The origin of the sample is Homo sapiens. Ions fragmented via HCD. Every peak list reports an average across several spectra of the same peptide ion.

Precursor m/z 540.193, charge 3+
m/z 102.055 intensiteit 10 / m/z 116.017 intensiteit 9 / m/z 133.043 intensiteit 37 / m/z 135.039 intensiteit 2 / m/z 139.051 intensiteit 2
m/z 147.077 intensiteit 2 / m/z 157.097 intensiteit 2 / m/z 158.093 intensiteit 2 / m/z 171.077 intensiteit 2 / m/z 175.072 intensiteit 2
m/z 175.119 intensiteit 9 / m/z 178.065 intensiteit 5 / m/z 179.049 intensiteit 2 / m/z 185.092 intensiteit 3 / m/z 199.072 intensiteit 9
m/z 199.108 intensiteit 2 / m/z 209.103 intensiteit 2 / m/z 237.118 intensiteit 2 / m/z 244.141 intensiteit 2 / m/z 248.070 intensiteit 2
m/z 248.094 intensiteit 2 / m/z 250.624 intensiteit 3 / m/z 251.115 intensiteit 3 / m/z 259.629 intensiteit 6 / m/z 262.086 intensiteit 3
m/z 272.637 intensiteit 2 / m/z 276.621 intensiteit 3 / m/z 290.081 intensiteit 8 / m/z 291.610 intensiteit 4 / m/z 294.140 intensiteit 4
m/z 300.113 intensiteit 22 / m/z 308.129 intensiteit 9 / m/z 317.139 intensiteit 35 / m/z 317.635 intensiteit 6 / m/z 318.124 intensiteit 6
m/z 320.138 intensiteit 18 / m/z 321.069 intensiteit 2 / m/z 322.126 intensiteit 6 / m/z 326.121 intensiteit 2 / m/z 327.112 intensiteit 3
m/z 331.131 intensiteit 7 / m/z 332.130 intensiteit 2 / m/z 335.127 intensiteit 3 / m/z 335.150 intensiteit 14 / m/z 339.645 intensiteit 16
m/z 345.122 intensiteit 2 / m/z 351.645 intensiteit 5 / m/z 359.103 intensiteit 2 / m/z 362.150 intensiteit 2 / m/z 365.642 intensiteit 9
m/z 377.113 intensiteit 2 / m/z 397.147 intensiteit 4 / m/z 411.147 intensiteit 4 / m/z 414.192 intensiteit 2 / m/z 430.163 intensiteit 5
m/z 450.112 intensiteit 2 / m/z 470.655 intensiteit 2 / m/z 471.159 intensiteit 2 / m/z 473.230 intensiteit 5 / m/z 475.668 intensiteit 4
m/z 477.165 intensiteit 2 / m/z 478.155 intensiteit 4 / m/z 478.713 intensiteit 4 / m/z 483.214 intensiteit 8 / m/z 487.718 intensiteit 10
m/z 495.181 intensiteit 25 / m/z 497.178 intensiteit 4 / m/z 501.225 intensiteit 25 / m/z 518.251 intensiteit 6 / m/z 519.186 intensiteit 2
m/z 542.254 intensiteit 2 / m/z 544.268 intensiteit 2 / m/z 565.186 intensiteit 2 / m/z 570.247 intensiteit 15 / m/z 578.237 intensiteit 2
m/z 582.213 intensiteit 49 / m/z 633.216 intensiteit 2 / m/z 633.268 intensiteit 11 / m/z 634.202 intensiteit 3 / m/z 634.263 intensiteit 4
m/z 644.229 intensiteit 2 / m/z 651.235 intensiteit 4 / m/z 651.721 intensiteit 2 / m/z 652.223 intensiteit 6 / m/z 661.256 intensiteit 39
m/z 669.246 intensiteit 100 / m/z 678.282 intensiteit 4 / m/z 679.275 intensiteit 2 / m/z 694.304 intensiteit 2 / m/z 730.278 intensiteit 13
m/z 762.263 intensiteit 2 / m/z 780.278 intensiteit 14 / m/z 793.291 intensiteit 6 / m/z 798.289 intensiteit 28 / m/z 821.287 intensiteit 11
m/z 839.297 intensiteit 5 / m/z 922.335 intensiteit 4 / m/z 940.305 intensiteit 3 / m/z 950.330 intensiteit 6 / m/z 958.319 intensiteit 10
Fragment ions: {"y1 +R": 175.119, "y2 +C[Carbamidomethyl]": 335.150, "y3 +C[Carbamidomethyl]": 495.181, "y3^2": 248.094, "y4 +S": 582.213, "y4^2": 291.610, "y5 +S": 669.246, "y5^2": 335.127, "y6 +E": 798.289, "y7 +C[Carbamidomethyl]": 958.319, "y10^2 +PSC[Carbamidomethyl]": 651.721, "b2 +C[Carbamidomethyl]R": 317.139, "b3 +P": 414.192, "b4 +S": 501.225, "b4^2": 251.115, "b5 +C[Carbamidomethyl]": 661.256, "b5^2": 331.131, "b6 +C[Carbamidomethyl]": 821.287, "b6^2": 411.147, "b7 +E": 950.330, "b7^2": 475.668, "b8^2 +S": 519.186, "y1-17": 158.093, "y2-17": 318.124, "y3-18": 477.165, "y3-17": 478.155, "y4-17": 565.186, "y5-18": 651.235, "y5-17": 652.223, "y5-18^2": 326.121, "y6-18": 780.278, "y7-18": 940.305, "y7-18^2": 470.655, "b2-17": 300.113, "b4-18": 483.214, "b5-17": 644.229, "b5-18^2": 322.126, "b10-17^2": 634.202, "a1": 133.043, "a4": 473.230, "a5": 633.268, "a6": 793.291, "a7": 922.335, "SS-28 internal": 147.077, "PS-28 internal": 157.097, "SS internal": 175.072, "PS internal": 185.092, "SC[Carbamidomethyl] internal": 248.070, "C[Carbamidomethyl]E-28 internal": 262.086, "C[Carbamidomethyl]E internal": 290.081, "C[Carbamidomethyl]C[Carbamidomethyl] internal": 321.069, "PSC[Carbamidomethyl]-18 internal": 327.112, "PSC[Carbamidomethyl] internal": 345.122, "C[Carbamidomethyl]ES-18 internal": 359.103, "C[Carbamidomethyl]ES internal": 377.113, "C[Carbamidomethyl]C[Carbamidomethyl]E internal": 450.112, "imm E": 102.055, "a5 iso1": 634.263}
Possible identities:
1) C[Carbamidomethyl]RPSC[Carbamidomethyl]C[Carbamidomethyl]ESSC[Carbamidomethyl]C[Carbamidomethyl]R - 99%
Formula: C56H95N23O23S5; Calculated monoisotopic mass: 1617.5575 Da; Matched intensity: 73%; Backbone bonds with an ion: 10 of 11